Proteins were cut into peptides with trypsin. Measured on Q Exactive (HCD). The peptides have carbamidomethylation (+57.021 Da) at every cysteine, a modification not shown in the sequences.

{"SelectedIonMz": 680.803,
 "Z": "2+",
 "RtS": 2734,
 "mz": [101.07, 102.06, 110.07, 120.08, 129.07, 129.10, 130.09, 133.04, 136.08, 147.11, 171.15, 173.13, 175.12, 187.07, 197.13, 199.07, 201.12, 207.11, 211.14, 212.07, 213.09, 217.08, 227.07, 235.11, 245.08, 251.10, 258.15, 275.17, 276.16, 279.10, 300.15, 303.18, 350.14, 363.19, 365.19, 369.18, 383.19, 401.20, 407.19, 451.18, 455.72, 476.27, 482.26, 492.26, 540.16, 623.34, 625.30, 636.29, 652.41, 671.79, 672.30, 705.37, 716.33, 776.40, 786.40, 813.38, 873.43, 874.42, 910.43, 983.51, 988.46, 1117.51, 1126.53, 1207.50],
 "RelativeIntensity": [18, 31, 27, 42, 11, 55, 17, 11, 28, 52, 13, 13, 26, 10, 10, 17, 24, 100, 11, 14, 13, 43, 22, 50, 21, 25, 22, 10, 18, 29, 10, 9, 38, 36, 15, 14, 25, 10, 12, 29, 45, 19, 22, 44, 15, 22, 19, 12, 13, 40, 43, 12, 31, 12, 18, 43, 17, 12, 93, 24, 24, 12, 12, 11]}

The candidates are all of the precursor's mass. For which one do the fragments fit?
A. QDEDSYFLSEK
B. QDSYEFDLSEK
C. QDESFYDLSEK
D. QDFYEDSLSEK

QDEDSYFLSEK, labeled A.

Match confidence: 99%
Assigned peaks:
147.11: y1
276.16: y2
363.19: y3
476.27: y4
623.34: y5
786.40: y6
873.43: y7
988.46: y8
1117.51: y9
129.10: y1-H2O
130.09: y1-NH3
258.15: y2-H2O
227.07: b2-NH3
101.07: a1
671.79: prec-H2O++
672.30: prec-NH3++
102.06: Imm-E
120.08: Imm-F
136.08: Imm-Y